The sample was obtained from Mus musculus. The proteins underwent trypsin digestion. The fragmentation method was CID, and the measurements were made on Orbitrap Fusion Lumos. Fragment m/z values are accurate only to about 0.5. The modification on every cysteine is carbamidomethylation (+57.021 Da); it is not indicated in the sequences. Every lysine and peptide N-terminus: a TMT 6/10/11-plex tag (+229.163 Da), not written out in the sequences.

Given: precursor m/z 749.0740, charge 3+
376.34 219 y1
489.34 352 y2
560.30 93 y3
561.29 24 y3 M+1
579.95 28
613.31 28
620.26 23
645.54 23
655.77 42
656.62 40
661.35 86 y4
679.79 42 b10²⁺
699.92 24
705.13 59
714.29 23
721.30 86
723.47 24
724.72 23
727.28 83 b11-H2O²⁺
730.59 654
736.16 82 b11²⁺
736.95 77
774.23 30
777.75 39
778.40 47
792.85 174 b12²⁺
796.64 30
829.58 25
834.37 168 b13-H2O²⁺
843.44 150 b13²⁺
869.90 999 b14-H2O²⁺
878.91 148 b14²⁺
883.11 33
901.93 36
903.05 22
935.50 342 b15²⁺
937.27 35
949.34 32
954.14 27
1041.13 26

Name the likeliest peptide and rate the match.
VDFDTM[+15.9949]STTDLLTALK
P(correct): 0.99

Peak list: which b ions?
b10, b11, b12, b13, b14 and b15.

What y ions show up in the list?
y1, y2, y3 and y4.

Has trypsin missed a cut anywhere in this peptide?
No.

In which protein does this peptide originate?
UDP-glucuronosyltransferase (Ugt2b1, Q8R084), residues 416 to 431.